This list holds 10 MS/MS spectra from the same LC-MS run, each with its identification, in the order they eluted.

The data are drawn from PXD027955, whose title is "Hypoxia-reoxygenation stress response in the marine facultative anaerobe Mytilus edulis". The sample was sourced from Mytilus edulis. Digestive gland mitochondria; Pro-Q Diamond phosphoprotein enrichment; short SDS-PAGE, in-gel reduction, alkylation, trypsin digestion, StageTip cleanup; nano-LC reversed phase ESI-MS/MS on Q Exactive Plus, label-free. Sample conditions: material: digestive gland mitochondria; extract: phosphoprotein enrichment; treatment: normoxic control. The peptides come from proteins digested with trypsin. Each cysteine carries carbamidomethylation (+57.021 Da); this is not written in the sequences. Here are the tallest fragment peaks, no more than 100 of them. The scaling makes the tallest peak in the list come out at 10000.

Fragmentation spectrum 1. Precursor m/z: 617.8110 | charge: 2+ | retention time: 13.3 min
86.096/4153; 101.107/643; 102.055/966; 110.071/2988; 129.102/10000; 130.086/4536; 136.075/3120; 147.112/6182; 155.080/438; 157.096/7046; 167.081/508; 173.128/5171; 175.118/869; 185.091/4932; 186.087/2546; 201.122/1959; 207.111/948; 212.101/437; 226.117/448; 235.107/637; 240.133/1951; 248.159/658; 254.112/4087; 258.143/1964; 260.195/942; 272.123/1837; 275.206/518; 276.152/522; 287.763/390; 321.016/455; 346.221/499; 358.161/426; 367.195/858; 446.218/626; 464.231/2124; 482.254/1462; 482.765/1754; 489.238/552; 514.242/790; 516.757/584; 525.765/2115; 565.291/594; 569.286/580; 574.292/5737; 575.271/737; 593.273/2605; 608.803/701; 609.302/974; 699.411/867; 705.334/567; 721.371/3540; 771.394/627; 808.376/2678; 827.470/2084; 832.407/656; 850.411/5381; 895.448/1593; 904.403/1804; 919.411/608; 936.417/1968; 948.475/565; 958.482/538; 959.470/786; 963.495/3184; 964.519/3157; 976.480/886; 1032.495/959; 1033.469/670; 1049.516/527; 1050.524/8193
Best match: SPSLEKESTEK
Assignment confidence: high, 99%
Mods: none | Bond coverage: 9 of 10 | Source protein: SWAP70 (MEDL_50662, A0A8S3U3N0) | Location: 1166-1176
Peaks accounted for: immonium L/I at 86.096, immonium K at 101.107, immonium E at 102.055, y1-H2O at 129.102, y1-NH3 at 130.086, y1 at 147.112, a2 at 157.096, b2-H2O at 167.081, int(SL-CO) at 173.128, b2 at 185.091, int(SL) at 201.122, b3-H2O at 254.112, y2-H2O at 258.143, b3 at 272.123, y2 at 276.152, b4-H2O at 367.195, y4-H2O at 446.218, y4 at 464.231, y8²⁺ at 482.254, b5 at 514.242, y9-H2O²⁺ at 516.757, y9²⁺ at 525.765, y10-H2O²⁺ at 565.291, y10²⁺ at 574.292, y5-H2O at 575.271, y5 at 593.273, p-H2O²⁺ at 608.803, p-NH3²⁺ at 609.302, y6 at 721.371, b7 at 771.394, y7-H2O at 832.407, y7 at 850.411, b9 at 959.470, y8 at 963.495, y9 at 1050.524

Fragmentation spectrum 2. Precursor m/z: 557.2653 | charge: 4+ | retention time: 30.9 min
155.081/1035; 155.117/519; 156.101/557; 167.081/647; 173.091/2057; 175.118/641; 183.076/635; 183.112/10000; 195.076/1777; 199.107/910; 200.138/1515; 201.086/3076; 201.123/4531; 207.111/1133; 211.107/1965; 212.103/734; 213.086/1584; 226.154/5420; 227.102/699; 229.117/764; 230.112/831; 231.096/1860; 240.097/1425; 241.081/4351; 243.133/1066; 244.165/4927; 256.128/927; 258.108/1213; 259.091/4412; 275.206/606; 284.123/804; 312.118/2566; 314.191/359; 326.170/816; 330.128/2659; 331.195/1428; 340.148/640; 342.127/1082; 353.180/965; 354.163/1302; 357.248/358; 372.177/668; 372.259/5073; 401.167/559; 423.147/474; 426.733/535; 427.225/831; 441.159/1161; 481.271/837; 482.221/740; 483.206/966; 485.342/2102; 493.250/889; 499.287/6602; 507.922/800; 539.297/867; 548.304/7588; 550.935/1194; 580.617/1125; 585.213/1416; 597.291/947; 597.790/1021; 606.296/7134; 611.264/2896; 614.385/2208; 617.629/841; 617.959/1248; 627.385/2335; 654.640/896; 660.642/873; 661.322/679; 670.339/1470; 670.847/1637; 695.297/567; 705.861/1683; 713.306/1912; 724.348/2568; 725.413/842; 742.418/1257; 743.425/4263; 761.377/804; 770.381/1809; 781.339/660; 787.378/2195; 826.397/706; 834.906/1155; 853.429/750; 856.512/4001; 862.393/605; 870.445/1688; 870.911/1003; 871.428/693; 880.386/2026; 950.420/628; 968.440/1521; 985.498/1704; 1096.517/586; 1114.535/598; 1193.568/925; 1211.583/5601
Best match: EVEEAEEAKPEDQDKPASPK
Assignment confidence: high, 99%
Mods: none | Bond coverage: 14 of 19 | Source protein: NCAM (MEDL_9538, A0A8S3QG96) | Location: 545-564
Peaks accounted for: a2 at 201.123, b2-H2O at 211.107, y2-H2O at 226.154, b2 at 229.117, y2 at 244.165, int(PAS) at 256.128, int(EEA-H2O) at 312.118, y6²⁺ at 314.191, int(EEA) at 330.128, y3 at 331.195, b3-H2O at 340.148, int(PED) at 342.127, int(PASP) at 353.180, int(AEEA) at 401.167, y8-H2O²⁺ at 426.733, y8-NH3²⁺ at 427.225, y5-H2O at 481.271, y9²⁺ at 493.250, y5 at 499.287, y16³⁺ at 580.617, int(PEDQD) at 585.213, y11-H2O²⁺ at 597.291, y11-NH3²⁺ at 597.790, y11²⁺ at 606.296, y6 at 627.385, y12²⁺ at 670.339, y13²⁺ at 705.861, int(PEDQDK) at 713.306, y7 at 742.418, y14-H2O²⁺ at 761.377, y14²⁺ at 770.381, y15-NH3²⁺ at 826.397, y15²⁺ at 834.906, y8-NH3 at 853.429, y9 at 985.498, y10-H2O at 1096.517, y10 at 1114.535, y11-H2O at 1193.568, y11 at 1211.583

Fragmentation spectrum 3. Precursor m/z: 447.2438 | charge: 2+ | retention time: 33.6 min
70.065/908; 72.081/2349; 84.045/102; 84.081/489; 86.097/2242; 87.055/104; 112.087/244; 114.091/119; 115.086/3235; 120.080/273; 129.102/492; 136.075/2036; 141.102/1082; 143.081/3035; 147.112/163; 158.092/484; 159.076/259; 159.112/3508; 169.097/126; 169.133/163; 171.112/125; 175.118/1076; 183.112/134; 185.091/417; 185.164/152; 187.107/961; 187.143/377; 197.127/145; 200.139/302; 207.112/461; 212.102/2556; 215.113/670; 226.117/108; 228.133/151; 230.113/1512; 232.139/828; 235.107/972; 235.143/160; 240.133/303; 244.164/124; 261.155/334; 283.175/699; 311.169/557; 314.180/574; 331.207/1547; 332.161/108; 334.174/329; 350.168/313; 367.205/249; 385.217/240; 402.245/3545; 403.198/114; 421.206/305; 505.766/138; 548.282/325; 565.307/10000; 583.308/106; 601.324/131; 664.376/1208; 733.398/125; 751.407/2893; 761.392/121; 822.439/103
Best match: AASVYAVGR
Assignment confidence: high, 99%
Mods: none | Bond coverage: 8 of 8 | Source protein: cAMP-dependent protein kinase type II regulatory subunit (MEDL_45752, A0A8S3THE1) | Location: 320-328
Peaks accounted for: immonium V at 72.081, immonium R-NH3 at 112.087, a2 at 115.086, immonium Y at 136.075, b2 at 143.081, y1-NH3 at 158.092, int(AS) at 159.076, int(SV-CO) at 159.112, int(SV-H2O) at 169.097, int(AV) at 171.112, y1 at 175.118, int(SV) at 187.107, int(YA-CO) at 207.112, b3-H2O at 212.102, y2-NH3 at 215.113, int(AVG) at 228.133, b3 at 230.113, y2 at 232.139, int(YA) at 235.107, b4-H2O at 311.169, y3-NH3 at 314.180, y3 at 331.207, int(SVY-H2O) at 332.161, int(VYA) at 334.174, int(SVY) at 350.168, y7-H2O²⁺ at 367.205, y4-NH3 at 385.217, y4 at 402.245, int(ASVY) at 421.206, y5-NH3 at 548.282, y5 at 565.307, y6 at 664.376, y7-H2O at 733.398, y7 at 751.407, y8 at 822.439

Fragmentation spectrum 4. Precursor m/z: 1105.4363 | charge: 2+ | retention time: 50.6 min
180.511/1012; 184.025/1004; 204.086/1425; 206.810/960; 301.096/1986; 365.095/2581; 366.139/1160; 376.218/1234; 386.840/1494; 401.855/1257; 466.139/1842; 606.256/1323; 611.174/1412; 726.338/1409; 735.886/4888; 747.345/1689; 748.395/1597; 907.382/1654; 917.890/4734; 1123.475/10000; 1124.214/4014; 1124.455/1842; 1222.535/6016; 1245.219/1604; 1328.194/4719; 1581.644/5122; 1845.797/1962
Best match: M[Oxidation]GCTYTEEVSECNQETQK
Assignment confidence: fairly high, 90%
Mods: oxidation on M1 | Bond coverage: 7 of 17 | Source protein: PTN (MEDL_67929, A0A8S3VQP2) | Location: 193-210
Peaks accounted for: b3-CH4SO at 301.096, b3 at 365.095, y3 at 376.218, b4 at 466.139, y7 at 907.382, y9 at 1123.475, y10 at 1222.535, y13 at 1581.644, y15 at 1845.797

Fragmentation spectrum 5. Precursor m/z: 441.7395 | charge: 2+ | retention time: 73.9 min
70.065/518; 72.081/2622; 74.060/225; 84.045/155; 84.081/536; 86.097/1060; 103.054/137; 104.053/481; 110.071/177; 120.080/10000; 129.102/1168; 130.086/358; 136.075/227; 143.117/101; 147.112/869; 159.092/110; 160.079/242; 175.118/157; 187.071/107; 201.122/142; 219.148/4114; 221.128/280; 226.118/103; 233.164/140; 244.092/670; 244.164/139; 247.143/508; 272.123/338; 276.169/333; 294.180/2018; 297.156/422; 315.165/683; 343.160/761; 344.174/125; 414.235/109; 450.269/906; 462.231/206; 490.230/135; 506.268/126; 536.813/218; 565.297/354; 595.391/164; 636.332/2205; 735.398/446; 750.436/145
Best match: FVADGVFK
Assignment confidence: high, 99%
Mods: none | Bond coverage: 7 of 7 | Source protein: 40S ribosomal protein S3 (MEDL_56750, A0A8S3UUA7) | Location: 11-18
Peaks accounted for: immonium V at 72.081, immonium K-NH3 at 84.081, immonium F at 120.080, y1-H2O at 129.102, y1-NH3 at 130.086, y1 at 147.112, int(AD) at 187.071, a2 at 219.148, int(ADG) at 244.092, b2 at 247.143, int(DGV) at 272.123, y2-H2O at 276.169, y2 at 294.180, int(VADG) at 343.160, y4 at 450.269, a5 at 462.231, b5 at 490.230, y5 at 565.297, y6 at 636.332, y7 at 735.398

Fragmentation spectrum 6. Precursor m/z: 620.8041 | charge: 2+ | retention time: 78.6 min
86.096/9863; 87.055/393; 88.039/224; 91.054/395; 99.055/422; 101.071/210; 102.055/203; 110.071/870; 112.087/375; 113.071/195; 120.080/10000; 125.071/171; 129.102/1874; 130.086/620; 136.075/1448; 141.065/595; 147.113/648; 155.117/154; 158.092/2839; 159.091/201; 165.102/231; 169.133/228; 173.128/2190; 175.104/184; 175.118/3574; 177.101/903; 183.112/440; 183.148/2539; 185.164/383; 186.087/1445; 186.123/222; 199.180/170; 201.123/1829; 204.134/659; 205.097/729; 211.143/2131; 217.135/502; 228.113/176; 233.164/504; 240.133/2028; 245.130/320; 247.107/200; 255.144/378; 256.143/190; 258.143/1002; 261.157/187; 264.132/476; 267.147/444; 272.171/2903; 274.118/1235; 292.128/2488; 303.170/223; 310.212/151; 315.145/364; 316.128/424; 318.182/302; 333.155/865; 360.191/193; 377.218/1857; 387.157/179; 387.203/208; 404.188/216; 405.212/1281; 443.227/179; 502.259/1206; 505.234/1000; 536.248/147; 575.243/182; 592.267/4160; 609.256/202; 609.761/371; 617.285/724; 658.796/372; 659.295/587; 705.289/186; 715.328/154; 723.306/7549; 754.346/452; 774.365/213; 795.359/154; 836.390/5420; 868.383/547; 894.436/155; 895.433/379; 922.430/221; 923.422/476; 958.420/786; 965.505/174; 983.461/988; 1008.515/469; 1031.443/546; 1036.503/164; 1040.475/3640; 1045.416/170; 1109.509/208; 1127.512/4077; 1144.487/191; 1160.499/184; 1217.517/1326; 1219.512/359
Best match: ISGFLMSTNDR
Assignment confidence: high, 99%
Mods: none | Bond coverage: 9 of 10
Peaks accounted for: immonium L/I at 86.096, immonium N at 87.055, immonium D at 88.039, immonium R-NH3 at 112.087, immonium F at 120.080, y1-NH3 at 158.092, a2 at 173.128, y1 at 175.118, int(GF-CO) at 177.101, b2-H2O at 183.112, b2 at 201.123, int(GF) at 205.097, int(LM-CO) at 217.135, int(FL-CO) at 233.164, b3-H2O at 240.133, int(LM) at 245.130, b3 at 258.143, int(FL) at 261.157, int(SGF-H2O) at 274.118, int(SGF) at 292.128, int(GFL) at 318.182, a4 at 377.218, y3-NH3 at 387.157, b4-H2O at 387.203, y3 at 404.188, b4 at 405.212, y4 at 505.234, y5-NH3 at 575.243, y5 at 592.267, y6-H2O at 705.289, y6 at 723.306, y7 at 836.390, y8 at 983.461, y9 at 1040.475, y10-H2O at 1109.509, y10 at 1127.512

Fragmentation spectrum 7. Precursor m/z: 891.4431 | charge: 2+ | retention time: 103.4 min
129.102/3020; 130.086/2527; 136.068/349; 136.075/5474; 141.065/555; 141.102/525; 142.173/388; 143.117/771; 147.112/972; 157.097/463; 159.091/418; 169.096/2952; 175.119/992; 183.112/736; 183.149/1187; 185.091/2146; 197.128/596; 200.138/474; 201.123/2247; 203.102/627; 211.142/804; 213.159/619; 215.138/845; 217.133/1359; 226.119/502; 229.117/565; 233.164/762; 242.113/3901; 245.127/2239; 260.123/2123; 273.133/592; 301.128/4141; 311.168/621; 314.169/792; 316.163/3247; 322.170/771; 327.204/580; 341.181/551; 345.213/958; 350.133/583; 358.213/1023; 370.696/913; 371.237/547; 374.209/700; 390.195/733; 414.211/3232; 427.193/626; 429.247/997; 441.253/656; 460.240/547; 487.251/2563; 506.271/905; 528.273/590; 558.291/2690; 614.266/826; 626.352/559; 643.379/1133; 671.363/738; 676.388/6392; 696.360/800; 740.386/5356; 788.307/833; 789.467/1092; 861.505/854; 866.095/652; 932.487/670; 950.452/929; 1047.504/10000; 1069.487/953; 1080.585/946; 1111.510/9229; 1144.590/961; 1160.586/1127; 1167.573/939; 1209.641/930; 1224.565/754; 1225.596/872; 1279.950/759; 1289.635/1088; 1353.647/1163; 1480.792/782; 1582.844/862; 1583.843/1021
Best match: APFLELPGNM[Oxidation]GYSELK
Assignment confidence: fairly high, 90%
Mods: oxidation on M10 | Bond coverage: 7 of 15 | Source protein: Vacuolar protein sorting-associated protein 18 homolog (MEDL_5339, A0A8S3Q210) | Location: 260-275
Peaks accounted for: y1-H2O at 129.102, y1-NH3 at 130.086, immonium Y at 136.075, a2 at 141.102, y1 at 147.112, b2 at 169.096, b3 at 316.163, int(PFL) at 358.213, b4 at 429.247, int(PFLE) at 487.251, b5 at 558.291, a6 at 643.379, b6 at 671.363, y6 at 696.360, y9-CH4SO at 950.452, y10-CH4SO at 1047.504, b10-NH3 at 1069.487, y10 at 1111.510, y11-CH4SO at 1160.586, y12-CH4SO at 1289.635, y12 at 1353.647

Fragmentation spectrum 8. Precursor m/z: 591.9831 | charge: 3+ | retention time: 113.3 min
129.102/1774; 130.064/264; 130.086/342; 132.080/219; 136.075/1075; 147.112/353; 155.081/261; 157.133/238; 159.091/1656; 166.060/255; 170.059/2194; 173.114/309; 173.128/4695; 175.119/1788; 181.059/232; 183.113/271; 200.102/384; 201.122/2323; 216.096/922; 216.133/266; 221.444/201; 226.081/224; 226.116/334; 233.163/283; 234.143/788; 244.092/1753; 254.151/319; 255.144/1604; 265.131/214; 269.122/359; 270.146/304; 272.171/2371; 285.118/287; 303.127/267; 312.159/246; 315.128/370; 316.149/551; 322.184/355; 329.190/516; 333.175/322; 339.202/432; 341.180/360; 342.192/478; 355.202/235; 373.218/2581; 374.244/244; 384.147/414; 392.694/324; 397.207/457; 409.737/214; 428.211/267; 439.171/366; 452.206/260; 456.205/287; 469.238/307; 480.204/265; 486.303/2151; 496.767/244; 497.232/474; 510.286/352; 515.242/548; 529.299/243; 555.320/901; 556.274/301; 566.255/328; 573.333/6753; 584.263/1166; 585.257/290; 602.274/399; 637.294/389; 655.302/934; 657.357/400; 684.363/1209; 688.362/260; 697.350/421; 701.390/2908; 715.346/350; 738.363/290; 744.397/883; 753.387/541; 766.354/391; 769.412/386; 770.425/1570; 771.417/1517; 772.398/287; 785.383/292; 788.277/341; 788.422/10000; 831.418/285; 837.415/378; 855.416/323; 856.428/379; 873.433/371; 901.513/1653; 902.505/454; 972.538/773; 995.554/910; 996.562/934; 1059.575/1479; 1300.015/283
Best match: SLDQASLSAISQSLTPR
Assignment confidence: high, 99%
Mods: none | Bond coverage: 14 of 16 | Source protein: TLN (MEDL_3170, A0A8S3PY79) | Location: 59-75
Peaks accounted for: a2 at 173.128, y1 at 175.119, b2-H2O at 183.113, int(QA) at 200.102, b2 at 201.122, int(SQ) at 216.096, int(DQ) at 244.092, y2-NH3 at 255.144, y2 at 272.171, int(SQS-H2O) at 285.118, int(SQS) at 303.127, int(DQA) at 315.128, b3 at 316.149, y6-H2O²⁺ at 342.192, y3-H2O at 355.202, y3 at 373.218, int(LDQA) at 428.211, y4 at 486.303, b5-H2O at 497.232, b5 at 515.242, y5-H2O at 555.320, y5 at 573.333, b6-H2O at 584.263, b6 at 602.274, y13-NH3²⁺ at 657.357, y6-NH3 at 684.363, b7-H2O at 697.350, y6 at 701.390, y7 at 788.422, b9-H2O at 855.416, b9 at 873.433, y8 at 901.513, y9 at 972.538, y10 at 1059.575

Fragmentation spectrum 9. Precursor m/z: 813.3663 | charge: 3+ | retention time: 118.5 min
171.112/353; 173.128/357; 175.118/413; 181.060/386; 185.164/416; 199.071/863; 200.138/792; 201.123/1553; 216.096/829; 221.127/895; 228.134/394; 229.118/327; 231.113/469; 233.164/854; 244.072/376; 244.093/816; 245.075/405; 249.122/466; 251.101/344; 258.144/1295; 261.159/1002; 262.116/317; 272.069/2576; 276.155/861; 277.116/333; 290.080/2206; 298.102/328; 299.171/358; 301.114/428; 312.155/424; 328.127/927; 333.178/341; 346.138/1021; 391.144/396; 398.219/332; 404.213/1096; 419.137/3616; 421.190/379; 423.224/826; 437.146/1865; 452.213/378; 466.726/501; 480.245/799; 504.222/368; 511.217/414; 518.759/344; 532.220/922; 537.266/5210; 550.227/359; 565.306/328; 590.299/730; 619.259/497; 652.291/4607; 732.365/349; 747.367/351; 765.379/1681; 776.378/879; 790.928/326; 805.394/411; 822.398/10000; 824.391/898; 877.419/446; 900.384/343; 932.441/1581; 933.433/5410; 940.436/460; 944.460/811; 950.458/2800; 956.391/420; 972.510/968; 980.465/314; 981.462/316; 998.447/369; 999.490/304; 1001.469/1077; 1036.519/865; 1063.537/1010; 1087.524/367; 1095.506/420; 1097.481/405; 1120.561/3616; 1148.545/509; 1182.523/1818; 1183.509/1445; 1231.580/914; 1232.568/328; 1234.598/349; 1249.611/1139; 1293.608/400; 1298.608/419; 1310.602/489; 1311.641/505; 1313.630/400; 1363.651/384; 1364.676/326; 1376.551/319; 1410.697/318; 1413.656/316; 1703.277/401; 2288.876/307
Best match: ECFLSSYSTNEGLQGLDGGFEK
Assignment confidence: high, 99%
Mods: only the fixed ones | Bond coverage: 16 of 21 | Source protein: ATP8 (F8R4Z3) | Location: 31-52
Peaks accounted for: int(GL) at 171.112, int(LS-CO) at 173.128, int(LS) at 201.123, int(TN) at 216.096, int(LD) at 229.118, int(FL-CO) at 233.164, int(NE) at 244.093, int(FE-CO) at 249.122, int(SY) at 251.101, y2-H2O at 258.144, int(FL) at 261.159, int(GGF) at 262.116, b2-H2O at 272.069, y2 at 276.155, int(FE) at 277.116, b2 at 290.080, int(GLQ) at 299.171, int(NEG) at 301.114, b3-H2O at 419.137, int(CFL) at 421.190, y3 at 423.224, b3 at 437.146, y9-H2O²⁺ at 466.726, y4 at 480.245, b4-H2O at 532.220, y5 at 537.266, b4 at 550.227, b5-H2O at 619.259, y6 at 652.291, y7-H2O at 747.367, y7 at 765.379, y15²⁺ at 776.378, y8 at 822.398, y9-H2O at 932.441, y9-NH3 at 933.433, y9 at 950.458, b8-H2O at 956.391, y19²⁺ at 1001.469, y10 at 1063.537, y11 at 1120.561, y12-H2O at 1231.580, y12-NH3 at 1232.568, y12 at 1249.611, y13 at 1363.651

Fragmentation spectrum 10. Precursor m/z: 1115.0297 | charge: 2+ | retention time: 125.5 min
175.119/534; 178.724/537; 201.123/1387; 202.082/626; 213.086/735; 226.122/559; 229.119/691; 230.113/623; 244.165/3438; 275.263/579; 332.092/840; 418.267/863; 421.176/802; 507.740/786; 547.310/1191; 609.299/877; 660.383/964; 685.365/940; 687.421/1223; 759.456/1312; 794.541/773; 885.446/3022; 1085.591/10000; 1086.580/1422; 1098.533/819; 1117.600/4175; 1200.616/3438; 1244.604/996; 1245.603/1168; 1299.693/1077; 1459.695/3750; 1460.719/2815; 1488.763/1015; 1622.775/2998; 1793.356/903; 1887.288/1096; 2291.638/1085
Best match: DISQYYCVDPSVDINTIAR
Assignment confidence: fairly high, 90%
Mods: only the fixed ones | Bond coverage: 8 of 18 | Source protein: Methyltransferase-like protein 17, mitochondrial (MEDL_7524, A0A8S3QBD3) | Location: 233-251
Peaks accounted for: y1 at 175.119, a2 at 201.123, int(DP) at 213.086, b2 at 229.119, y6 at 687.421, y10 at 1085.591, y11 at 1200.616, y12 at 1299.693, y13 at 1459.695, y14 at 1622.775